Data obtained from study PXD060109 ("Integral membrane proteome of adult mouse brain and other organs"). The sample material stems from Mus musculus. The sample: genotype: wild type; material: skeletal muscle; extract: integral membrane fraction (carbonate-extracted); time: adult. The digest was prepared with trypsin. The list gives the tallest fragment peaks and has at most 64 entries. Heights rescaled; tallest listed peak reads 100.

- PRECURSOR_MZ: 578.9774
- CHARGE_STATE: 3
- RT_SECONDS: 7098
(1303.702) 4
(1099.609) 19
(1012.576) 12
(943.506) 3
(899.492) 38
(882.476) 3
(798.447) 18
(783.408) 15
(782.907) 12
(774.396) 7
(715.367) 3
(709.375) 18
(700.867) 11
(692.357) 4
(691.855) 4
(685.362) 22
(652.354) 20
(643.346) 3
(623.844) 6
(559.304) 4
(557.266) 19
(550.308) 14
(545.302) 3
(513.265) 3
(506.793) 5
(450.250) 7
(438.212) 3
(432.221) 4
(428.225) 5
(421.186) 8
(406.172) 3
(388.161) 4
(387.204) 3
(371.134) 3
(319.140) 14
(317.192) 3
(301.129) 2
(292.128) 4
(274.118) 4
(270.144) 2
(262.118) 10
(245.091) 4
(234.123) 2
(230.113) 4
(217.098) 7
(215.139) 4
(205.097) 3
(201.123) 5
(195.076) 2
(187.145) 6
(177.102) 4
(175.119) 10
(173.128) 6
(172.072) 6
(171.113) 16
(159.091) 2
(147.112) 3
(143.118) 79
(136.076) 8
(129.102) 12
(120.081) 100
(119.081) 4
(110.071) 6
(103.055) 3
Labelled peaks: 175.119 -> y1+ +R | 428.225 -> y4+ +D[-18.0106]GV | 557.266 -> y5+ +E | 685.362 -> y6+ +K | 798.447 -> y7+ +L | 899.492 -> y8+ +T | 450.250 -> y8++ | 1012.576 -> y9+ +I | 506.793 -> y9++ | 1099.609 -> y10+ +S | 550.308 -> y10++ | 623.844 -> y11++ +F | 1303.702 -> y12+ +G | 652.354 -> y12++ | 709.375 -> y13++ +N | 782.907 -> y14++ +F | 171.113 -> b2+ +GI | 432.221 -> b4+ +FN | 882.476 -> y8-NH3+ | 643.346 -> y12-H2O++ | 700.867 -> y13-NH3++ | 774.396 -> y14-NH3++ | 143.118 -> a2+ | 172.072 -> internal NG | 173.128 -> internal SI-CO | 177.102 -> internal GF-CO | 187.145 -> internal IT-CO | 201.123 -> internal SI | 205.097 -> internal GF | 215.139 -> internal IT | 234.123 -> internal FN-CO | 262.118 -> internal FN | 274.118 -> internal GFS-H2O | 292.128 -> internal GFS | 319.140 -> internal FNG | 406.172 -> internal NGFS | 120.081 -> F immonium | 783.408 -> y14++ 13C
Candidate sequences:
1. GIFNGFSITLKED[-18.0106]GVR (0.85)
2. anything else (0.15)
PTMs: dehydration on D13; Molecular formula: C79H123N21O23; Mass error: +0.2 ppm; Explained intensity: 83%; Bond coverage: 12 of 15; Source protein: Solute carrier family 25 member 3 (Slc25a3, Q8VEM8); Species: Mus musculus; Order not fixed by the main ion series: G1-I2, D13-V15